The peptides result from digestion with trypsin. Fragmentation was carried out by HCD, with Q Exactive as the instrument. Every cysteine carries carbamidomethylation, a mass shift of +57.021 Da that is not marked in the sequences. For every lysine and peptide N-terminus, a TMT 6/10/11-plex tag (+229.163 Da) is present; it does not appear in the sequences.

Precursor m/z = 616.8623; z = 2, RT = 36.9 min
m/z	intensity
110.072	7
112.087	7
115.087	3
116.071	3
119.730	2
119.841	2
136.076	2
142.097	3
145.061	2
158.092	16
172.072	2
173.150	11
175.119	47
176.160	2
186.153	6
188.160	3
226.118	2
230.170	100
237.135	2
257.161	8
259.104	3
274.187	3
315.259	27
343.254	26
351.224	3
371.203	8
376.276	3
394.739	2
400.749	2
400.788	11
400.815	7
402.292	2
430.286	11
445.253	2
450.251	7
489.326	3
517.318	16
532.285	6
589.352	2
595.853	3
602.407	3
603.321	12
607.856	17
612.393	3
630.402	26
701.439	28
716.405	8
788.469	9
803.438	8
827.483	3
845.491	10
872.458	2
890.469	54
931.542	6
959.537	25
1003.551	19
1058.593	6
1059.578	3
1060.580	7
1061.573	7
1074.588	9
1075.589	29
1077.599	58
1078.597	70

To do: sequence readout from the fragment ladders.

Precursor m/z 616.8623 at 2+ works out to 1231.710 Da neutral mass.

Stepping through the y ions from the C-terminus, beginning from water plus a proton (19.018):
y1 175.119: +156.101 = R
y2 274.187: +99.068 = V
y4 445.253: +171.066 = maybe G + N; order not shown
y5 532.285: +87.032 = S
y6 603.321: +71.036 = A
y7 716.405: +113.084 = L/I
y8 803.438: +87.033 = S
y9 890.469: +87.031 = S
The gap from the last y ion to the whole peptide (MH+) is 342.25, which corresponds to L/I with the terminal +229.16

Starting from a proton (1.007), the b series reads from the N-terminus:
b1 343.254: +342.247 = L/I with the terminal +229.16
b2 430.286: +87.032 = S
b3 517.318: +87.032 = S
b4 630.402: +113.084 = L/I
b5 701.439: +71.037 = A
b6 788.469: +87.030 = S
b7 845.491: +57.022 = G
b8 959.537: +114.046 = N
Subtract the last b ion from the whole peptide (MH+, less water): 255.17 = maybe R + V; order not shown

Peptide matched to the spectrum: ISSLASGNVR, computed mass 1231.709 Da. The mass differences alone cannot distinguish L from I.

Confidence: near certain, 99%
What each peak is:
ion	m/z
y1	175.119
y2	274.187
y4	445.253
y5	532.285
y6	603.321
y7	716.405
y8	803.438
y9	890.469
b1	343.254
b2	430.286
b3	517.318
b4	630.402
b5	701.439
b6	788.469
b7	845.491
b8	959.537
y1-NH3	158.092
y2-NH3	257.161
y3-NH3	371.203
y9-H2O	872.458
b4-H2O	612.393
b7-H2O	827.483
a1	315.259
a2	402.292
a3	489.326
a4	602.407
a8	931.542
precursor-H2O^2	607.856
int SG	145.061
int GN	172.072
int SGN	259.104
R-NH3 immonium	112.087
whole tag	230.170